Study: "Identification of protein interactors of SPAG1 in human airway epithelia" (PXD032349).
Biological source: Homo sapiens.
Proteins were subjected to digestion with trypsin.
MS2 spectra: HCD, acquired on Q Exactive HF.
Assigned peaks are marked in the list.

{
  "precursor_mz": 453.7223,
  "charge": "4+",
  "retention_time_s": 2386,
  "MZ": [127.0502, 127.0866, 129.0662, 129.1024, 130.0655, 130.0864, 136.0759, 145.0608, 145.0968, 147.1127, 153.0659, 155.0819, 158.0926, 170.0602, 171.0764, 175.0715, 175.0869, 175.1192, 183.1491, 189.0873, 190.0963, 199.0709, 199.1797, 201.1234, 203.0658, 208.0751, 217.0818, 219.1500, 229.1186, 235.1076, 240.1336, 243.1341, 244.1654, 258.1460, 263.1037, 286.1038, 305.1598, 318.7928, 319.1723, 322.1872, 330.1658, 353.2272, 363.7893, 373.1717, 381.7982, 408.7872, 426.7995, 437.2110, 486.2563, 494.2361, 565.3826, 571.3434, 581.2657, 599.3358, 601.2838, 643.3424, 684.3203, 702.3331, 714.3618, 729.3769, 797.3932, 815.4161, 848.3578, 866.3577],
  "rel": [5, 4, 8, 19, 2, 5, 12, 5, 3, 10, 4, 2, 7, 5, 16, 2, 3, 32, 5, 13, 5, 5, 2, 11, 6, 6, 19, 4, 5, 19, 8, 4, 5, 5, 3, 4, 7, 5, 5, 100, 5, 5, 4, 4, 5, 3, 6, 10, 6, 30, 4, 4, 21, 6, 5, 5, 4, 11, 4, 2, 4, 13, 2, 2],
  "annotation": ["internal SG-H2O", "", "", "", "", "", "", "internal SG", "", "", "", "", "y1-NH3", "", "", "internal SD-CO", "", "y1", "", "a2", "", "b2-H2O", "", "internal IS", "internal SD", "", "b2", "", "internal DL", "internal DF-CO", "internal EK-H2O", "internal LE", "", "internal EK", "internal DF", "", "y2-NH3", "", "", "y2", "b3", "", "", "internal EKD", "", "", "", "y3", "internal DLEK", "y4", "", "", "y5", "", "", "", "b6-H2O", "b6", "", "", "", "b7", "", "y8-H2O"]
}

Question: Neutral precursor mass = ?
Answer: Result 1810.860 Da; calc: (m/z − 1.00728) × 4.

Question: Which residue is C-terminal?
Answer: The residue is arginine (R).

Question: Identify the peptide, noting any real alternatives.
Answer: TDLEKDIISDTSGDFR
Est. probability: 0.99

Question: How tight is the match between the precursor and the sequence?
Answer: Error in ppm: +0.9 (calculated m/z 453.7219).

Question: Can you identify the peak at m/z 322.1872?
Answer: Peak m/z 322.1872 -> y2: the last 2 residues (FR), charge 1+.

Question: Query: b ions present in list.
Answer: b2, b3, b6 and b7.